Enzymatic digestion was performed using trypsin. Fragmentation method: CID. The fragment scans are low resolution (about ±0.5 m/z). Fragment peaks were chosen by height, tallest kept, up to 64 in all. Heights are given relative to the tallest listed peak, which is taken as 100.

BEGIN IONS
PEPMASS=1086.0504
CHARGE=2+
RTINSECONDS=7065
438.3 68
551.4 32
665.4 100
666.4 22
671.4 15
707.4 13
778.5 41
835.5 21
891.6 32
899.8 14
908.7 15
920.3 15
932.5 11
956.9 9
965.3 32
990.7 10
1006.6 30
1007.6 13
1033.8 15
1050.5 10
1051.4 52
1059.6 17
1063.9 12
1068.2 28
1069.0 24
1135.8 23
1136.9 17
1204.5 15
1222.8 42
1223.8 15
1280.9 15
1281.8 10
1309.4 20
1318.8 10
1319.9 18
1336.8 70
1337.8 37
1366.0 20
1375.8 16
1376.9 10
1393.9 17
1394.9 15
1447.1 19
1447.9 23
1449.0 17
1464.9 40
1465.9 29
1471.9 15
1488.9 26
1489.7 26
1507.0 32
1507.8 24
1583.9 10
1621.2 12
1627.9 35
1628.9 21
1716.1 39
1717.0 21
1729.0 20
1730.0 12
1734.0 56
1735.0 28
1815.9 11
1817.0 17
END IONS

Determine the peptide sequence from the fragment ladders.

The precursor sits at m/z 1086.0504 with charge 2+, so the neutral mass is 2170.086 Da.

Beginning at water plus a proton (19.018), read the y ions from the C-terminus:
y 438.3: +419.3 = a stretch of undetermined residues
y 551.4: +113.1 = L/I
y 665.4: +114.0 = N
y 778.5: +113.1 = L/I
y 891.6: +113.1 = L/I
y 1006.6: +115.0 = D
y 1135.8: +129.2 = E
y 1222.8: +87.0 = S
y 1336.8: +114.0 = N
y 1464.9: +128.1 = K/Q
y 1627.9: +163.0 = Y
y 1729.0: +101.1 = T
y 1815.9: +86.9 = S
Intact peptide (MH+) less the final y ion: 355.2 = a stretch of undetermined residues

b ladder, starting at 1.007 for a proton, read from the N-terminus:
b 707.4: +706.4 = a stretch of undetermined residues
b 835.5: +128.1 = K/Q
b 1507.0: +671.5 = a stretch of undetermined residues
b 1734.0: +227.0 = perhaps A + R, or K/Q + V, or L/I + N (order unknown)
The gap from the last b ion to the whole peptide (MH+, less water) is 419.1, which corresponds to a stretch of undetermined residues

These steps get as far as [gap 355.2]STY(K/Q)NSEDLLNL[gap 419.3], leaving the gaps open. Any L could be I.

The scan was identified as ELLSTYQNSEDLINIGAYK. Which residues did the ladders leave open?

355.2 = ELL (calculated 355.211)
419.3 = GAYK (calculated 419.217)
The peptide's calculated mass is 2170.079 Da.

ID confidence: confident, 99%
Assigned peaks: y4 438.3, y5 551.4, y6 665.4, y7 778.5, y8 891.6, y9 1006.6, y10 1135.8, y11 1222.8, y12 1336.8, y13 1464.9, y14 1627.9, y15 1729.0, y16 1815.9, y16(2+) 908.7, y17(2+) 965.3, b6 707.4, b7 835.5, b13 1507.0, b15 1734.0, b8-NH3 932.5, b12-H2O 1375.8, b13-H2O 1488.9, y6+i 666.4, y9+i 1007.6, y10+i 1136.9, y11+i 1223.8, y12+i 1337.8, b12-H2O+i 1376.9, y13+i 1465.9, b13+i 1507.8, y14+i 1628.9, y15+i 1730.0, b15+i 1735.0